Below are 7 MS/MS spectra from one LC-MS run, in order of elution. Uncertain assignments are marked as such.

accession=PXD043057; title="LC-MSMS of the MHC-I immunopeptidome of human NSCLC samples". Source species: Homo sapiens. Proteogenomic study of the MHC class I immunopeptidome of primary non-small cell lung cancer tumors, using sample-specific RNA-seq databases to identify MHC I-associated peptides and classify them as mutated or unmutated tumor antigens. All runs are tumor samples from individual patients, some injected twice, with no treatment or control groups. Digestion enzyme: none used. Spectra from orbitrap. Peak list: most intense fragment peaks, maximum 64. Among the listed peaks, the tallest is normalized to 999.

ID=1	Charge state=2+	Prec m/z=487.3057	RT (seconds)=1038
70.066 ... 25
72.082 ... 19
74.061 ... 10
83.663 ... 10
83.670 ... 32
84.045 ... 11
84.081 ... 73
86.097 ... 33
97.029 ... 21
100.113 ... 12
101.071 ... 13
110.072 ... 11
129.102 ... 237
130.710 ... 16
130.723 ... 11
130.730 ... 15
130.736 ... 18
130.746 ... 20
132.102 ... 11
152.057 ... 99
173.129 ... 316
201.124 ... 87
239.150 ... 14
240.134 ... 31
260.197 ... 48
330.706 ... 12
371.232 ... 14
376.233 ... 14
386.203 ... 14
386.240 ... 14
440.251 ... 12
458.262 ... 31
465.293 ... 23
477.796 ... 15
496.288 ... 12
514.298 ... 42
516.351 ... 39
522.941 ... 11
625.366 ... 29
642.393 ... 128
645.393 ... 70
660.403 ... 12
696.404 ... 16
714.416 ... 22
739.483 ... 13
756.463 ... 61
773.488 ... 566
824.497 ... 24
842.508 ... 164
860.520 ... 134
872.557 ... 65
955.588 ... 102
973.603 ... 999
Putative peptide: TVKEKQKL
Confidence: 0.99
Runners-up: none in contention
Modified residues: none; Mass error: +0.1 ppm; Precursor neutral mass: 972.597 Da
Fragment assignments: [(132.102, "y(1)+"), (260.197, "y(2)+"), (516.351, "y(4)+"), (645.393, "y(5)+"), (773.488, "y(6)+"), (872.557, "y(7)+"), (201.124, "b(2)+"), (458.262, "b(4)+"), (714.416, "b(6)+"), (842.508, "b(7)+"), (371.232, "y(3)-NH3+"), (756.463, "y(6)-NH3+"), (440.251, "b(4)-H2O+"), (696.404, "b(6)-H2O+"), (824.497, "b(7)-H2O+"), (74.061, "a(1)+"), (173.129, "a(2)+"), (973.603, "precursor+"), (386.203, "internal-EKQ"), (386.240, "internal-KEK"), (514.298, "internal-KEKQ"), (72.082, "imm(V)"), (84.045, "imm(E-H2O)"), (84.081, "imm(K-NH3)"), (86.097, "imm(L/I)"), (101.071, "imm(Q)")]

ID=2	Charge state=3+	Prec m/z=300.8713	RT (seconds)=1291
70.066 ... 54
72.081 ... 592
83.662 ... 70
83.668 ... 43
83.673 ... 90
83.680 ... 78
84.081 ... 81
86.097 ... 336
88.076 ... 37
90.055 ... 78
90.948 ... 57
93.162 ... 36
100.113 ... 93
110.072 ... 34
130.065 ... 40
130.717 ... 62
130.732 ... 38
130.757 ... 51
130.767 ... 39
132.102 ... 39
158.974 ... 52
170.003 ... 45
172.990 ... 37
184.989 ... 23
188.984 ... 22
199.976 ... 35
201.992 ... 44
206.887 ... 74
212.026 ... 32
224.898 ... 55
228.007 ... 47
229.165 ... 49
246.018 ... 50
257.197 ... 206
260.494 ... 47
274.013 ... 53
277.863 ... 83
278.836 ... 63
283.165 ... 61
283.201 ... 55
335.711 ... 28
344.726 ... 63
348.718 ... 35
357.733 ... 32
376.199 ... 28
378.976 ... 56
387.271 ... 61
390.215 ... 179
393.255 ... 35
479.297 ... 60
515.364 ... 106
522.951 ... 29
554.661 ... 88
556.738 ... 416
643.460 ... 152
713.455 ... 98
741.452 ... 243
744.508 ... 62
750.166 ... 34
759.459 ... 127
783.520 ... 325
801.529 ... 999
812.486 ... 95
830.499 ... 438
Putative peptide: VGTKKRVL
Confidence: 0.99
Runners-up: none in contention
Modified residues: none; Mass error: +0.5 ppm; Precursor neutral mass: 899.592 Da
Fragment assignments: [(132.102, "y(1)+"), (387.271, "y(3)+"), (515.364, "y(4)+"), (643.460, "y(5)+"), (744.508, "y(6)+"), (801.529, "y(7)+"), (783.520, "y(7)-H2O+"), (72.081, "imm(V)"), (84.081, "imm(K-NH3)"), (86.097, "imm(L/I)")]

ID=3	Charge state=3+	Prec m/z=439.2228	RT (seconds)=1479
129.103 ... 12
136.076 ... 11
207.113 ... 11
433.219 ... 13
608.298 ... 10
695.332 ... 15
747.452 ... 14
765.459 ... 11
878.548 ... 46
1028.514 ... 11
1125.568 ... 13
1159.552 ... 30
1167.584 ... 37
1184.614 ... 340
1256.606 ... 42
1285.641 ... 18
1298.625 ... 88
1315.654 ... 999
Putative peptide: RSVSSSSYRRM
Confidence: 0.60
Runners-up: none in contention
Precursor neutral mass: 1314.647 Da
Fragment assignments: [(1159.552, "y(10)+"), (608.298, "y(4)-NH3+"), (695.332, "y(5)-NH3+"), (207.113, "b(4)-NH3++"), (433.219, "precursor-H2O+++"), (1315.654, "precursor+"), (136.076, "imm(Y)")]

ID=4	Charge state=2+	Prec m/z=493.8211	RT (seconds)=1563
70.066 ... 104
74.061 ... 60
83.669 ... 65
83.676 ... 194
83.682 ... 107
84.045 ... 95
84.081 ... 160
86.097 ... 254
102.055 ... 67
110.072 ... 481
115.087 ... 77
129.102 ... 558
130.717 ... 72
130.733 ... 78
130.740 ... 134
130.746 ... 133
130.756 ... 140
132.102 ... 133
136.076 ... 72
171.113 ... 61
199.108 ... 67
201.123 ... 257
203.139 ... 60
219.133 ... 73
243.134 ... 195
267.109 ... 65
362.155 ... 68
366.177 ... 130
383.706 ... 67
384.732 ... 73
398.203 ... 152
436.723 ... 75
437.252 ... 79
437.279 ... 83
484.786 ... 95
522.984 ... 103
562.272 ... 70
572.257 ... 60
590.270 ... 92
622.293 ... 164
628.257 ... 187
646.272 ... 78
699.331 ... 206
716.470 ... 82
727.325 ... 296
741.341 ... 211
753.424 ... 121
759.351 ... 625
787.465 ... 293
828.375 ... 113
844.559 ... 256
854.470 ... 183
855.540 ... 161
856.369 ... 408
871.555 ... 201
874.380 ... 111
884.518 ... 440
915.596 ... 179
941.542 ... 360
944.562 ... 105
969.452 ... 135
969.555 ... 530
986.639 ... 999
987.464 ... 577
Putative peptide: AAKKKLQSL
Confidence: 0.90
Runners-up: none in contention
Modified residues: none; Mass error: -0.8 ppm; Precursor neutral mass: 985.628 Da
Fragment assignments: [(132.102, "y(1)+"), (219.133, "y(2)+"), (716.470, "y(6)+"), (844.559, "y(7)+"), (915.596, "y(8)+"), (855.540, "b(8)+"), (201.123, "y(2)-H2O+"), (115.087, "a(2)+"), (986.639, "precursor+"), (84.045, "imm(Q-NH3)"), (84.081, "imm(K-NH3)"), (86.097, "imm(L/I)")]
Probable co-eluting peptide: DLHSHHEL (2+), giving b(3)+ 366.177, y(3)+ 398.203, b(5)+ 590.270, y(5)+ 622.293, b(6)+ 727.325, y(6)+ 759.351, b(7)+ 856.369

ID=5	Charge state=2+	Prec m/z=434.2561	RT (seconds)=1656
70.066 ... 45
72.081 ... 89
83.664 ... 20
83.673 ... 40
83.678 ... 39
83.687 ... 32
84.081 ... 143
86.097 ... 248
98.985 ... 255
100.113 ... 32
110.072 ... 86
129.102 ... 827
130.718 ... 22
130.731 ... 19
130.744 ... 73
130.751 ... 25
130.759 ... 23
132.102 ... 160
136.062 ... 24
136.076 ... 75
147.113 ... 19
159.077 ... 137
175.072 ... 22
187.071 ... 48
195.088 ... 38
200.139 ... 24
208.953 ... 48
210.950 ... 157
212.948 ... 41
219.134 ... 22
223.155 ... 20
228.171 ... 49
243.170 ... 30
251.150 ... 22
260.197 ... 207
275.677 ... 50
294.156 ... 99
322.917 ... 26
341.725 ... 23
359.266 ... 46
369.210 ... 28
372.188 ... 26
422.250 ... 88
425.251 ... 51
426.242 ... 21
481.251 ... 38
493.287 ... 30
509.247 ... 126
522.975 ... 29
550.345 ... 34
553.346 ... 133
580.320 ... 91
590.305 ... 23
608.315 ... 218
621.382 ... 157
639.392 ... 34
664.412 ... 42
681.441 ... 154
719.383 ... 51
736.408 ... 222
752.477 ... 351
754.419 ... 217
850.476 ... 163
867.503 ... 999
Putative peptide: DAKGHVKL
Confidence: 0.99
Runners-up: none in contention
Modified residues: none; Mass error: +0.3 ppm; Precursor neutral mass: 866.498 Da
Fragment assignments: [(132.102, "y(1)+"), (260.197, "y(2)+"), (359.266, "y(3)+"), (553.346, "y(5)+"), (681.441, "y(6)+"), (752.477, "y(7)+"), (187.071, "b(2)+"), (372.188, "b(4)+"), (509.247, "b(5)+"), (608.315, "b(6)+"), (736.408, "b(7)+"), (243.170, "y(2)-NH3+"), (664.412, "y(6)-NH3+"), (590.305, "b(6)-H2O+"), (719.383, "b(7)-NH3+"), (159.077, "a(2)+"), (481.251, "a(5)+"), (580.320, "a(6)+"), (425.251, "precursor-H2O++"), (867.503, "precursor+"), (294.156, "internal-GHV"), (422.250, "internal-KGHV"), (72.081, "imm(V)"), (84.081, "imm(K-NH3)"), (86.097, "imm(L/I)"), (110.072, "imm(H)")]

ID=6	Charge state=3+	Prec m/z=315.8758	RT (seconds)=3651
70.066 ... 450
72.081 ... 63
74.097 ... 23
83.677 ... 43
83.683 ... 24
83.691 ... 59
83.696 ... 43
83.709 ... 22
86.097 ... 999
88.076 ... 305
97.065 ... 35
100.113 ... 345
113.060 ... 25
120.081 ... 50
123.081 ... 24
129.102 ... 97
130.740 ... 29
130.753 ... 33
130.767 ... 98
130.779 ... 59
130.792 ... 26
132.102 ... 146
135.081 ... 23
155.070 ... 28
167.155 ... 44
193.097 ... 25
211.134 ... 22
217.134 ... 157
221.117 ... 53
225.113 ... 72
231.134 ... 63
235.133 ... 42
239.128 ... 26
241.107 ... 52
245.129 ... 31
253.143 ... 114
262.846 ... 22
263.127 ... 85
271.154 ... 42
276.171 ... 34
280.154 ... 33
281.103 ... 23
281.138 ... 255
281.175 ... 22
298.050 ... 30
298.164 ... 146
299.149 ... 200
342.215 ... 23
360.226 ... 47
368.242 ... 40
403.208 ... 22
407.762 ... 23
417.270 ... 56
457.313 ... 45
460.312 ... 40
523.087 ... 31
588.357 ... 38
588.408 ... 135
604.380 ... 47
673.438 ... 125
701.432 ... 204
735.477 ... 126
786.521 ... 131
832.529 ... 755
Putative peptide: LPFKKSLL
Confidence: 0.99
Runners-up: none in contention
Modified residues: none; Mass error: -0.3 ppm; Precursor neutral mass: 944.606 Da
Fragment assignments: [(132.102, "y(1)+"), (460.312, "y(4)+"), (588.408, "y(5)+"), (735.477, "y(6)+"), (368.242, "y(6)++"), (832.529, "y(7)+"), (701.432, "b(6)+"), (407.762, "b(7)++"), (342.215, "b(6)-H2O++"), (673.438, "a(6)+"), (217.134, "internal-PF-CO"), (245.129, "internal-PF"), (276.171, "internal-FK"), (457.313, "internal-KKSL"), (70.066, "imm(P)"), (86.097, "imm(L/I)"), (120.081, "imm(F)")]

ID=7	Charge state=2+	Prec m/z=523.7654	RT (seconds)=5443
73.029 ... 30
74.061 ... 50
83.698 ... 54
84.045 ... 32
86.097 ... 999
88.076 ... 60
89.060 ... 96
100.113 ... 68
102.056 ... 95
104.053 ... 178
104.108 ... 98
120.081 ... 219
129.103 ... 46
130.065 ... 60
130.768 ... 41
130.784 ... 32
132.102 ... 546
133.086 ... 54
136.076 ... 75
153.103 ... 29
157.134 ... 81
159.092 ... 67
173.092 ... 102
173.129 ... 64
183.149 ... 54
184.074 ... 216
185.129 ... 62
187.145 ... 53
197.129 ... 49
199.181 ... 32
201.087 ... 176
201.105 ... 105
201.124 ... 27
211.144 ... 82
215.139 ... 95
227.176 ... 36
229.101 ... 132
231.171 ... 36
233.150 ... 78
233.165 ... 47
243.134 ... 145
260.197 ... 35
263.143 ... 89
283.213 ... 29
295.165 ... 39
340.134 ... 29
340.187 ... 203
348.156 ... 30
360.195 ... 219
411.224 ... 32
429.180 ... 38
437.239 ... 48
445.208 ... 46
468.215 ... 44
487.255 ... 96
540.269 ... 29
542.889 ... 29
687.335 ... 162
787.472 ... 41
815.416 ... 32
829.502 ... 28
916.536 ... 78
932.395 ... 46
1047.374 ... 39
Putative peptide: AEFPLEPML
Confidence: 0.99
Runners-up: none in contention
Modified residues: none; Mass error: +0.8 ppm; Precursor neutral mass: 1045.516 Da
Fragment assignments: [(132.102, "y(1)+"), (263.143, "y(2)+"), (360.195, "y(3)+"), (201.087, "b(2)+"), (348.156, "b(3)+"), (445.208, "b(4)+"), (687.335, "b(6)+"), (173.092, "a(2)+"), (183.149, "internal-PL-CO"), (201.105, "internal-PM-CO"), (211.144, "internal-PL"), (215.139, "internal-LE-CO"), (229.101, "internal-PM"), (243.134, "internal-LE"), (340.187, "internal-PLE"), (437.239, "internal-PLEP"), (487.255, "internal-EFPL"), (84.045, "imm(E-H2O)"), (86.097, "imm(L/I)"), (102.056, "imm(E)"), (104.053, "imm(M)"), (120.081, "imm(F)")]